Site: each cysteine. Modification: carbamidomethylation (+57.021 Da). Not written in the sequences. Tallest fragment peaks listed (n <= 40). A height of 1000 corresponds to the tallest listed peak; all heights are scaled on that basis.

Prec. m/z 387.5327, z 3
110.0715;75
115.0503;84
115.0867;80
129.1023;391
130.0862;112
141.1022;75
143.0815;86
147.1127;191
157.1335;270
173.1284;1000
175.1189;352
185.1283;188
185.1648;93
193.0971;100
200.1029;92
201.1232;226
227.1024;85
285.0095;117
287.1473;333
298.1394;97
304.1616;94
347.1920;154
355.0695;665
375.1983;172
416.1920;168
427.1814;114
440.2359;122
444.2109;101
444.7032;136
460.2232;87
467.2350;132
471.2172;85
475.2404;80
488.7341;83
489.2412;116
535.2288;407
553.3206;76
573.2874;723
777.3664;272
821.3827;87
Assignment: LAAQK(gg)CAER
Match confidence: very strong
Modifications: a diglycine remnant of ubiquitin on K5
Formula: C46H81N17O16S
Theoretical neutral mass: 1159.5768 Da
Protein: 40s ribosomal protein s14 (A0A0F7SJD1)
Stretches of unproven order: L1-A2, A3-Q4
Assignments: 157.13 -> a2, 175.12 -> y1, 185.13 -> b2, 304.16 -> y2, 375.20 -> y3, 444.21 -> y6-H2O(2+), 444.70 -> y6-NH3(2+), 488.73 -> y7(2+), 535.23 -> y4, 777.37 -> y5

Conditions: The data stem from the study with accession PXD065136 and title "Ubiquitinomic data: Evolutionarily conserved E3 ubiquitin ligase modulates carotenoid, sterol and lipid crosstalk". Sample origin: Phaffia rhodozyma. Sample details: strain: CBS 6938; genotype: wild type; material: cells; time: 12 h culture; extract: K-ε-GG ubiquitin remnant peptide enrichment. Digestion enzyme: trypsin. These are HCD spectra acquired on Q Exactive HF-X.